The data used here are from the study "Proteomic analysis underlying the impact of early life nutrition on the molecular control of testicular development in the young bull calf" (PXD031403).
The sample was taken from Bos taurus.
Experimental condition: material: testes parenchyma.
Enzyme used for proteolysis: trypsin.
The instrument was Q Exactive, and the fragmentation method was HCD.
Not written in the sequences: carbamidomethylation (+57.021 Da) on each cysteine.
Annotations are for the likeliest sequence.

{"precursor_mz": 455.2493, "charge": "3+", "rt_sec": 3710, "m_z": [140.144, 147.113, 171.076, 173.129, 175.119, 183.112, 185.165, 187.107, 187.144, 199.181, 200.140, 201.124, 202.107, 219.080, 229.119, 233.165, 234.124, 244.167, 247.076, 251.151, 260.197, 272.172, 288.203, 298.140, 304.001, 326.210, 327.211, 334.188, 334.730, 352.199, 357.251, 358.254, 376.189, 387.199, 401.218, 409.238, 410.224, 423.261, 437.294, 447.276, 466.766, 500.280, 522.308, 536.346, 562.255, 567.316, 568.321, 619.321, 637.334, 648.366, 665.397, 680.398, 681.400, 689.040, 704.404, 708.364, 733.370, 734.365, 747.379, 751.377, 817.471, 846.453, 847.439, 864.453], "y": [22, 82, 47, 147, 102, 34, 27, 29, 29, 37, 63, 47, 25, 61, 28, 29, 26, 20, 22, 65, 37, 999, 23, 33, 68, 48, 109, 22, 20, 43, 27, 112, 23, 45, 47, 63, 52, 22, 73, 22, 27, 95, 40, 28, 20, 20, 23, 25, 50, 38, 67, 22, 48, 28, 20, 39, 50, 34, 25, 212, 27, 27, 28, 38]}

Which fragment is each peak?
175.12 y1 +R
272.17 y2 +P
387.20 y3 +D
500.28 y4 +L
251.15 b2 +LH
352.20 b3 +T
522.31 b5 +LG
637.33 b6 +D
751.38 b7 +N
376.19 b7++
864.45 b8 +L
334.19 b3-H2O
447.28 b4-H2O
619.32 b6-H2O
733.37 b7-H2O
846.45 b8-H2O
847.44 b8-NH3
201.12 LD-CO internal
229.12 LD internal

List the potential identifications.
LHTLGDNLLDPR
Confidence: 99%

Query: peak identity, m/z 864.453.
The m/z 864.453 peak is b8, meaning the first 8 residues (LHTLGDNL), charge 1+.

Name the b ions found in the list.
b2, b3, b5, b6, b7 and b8.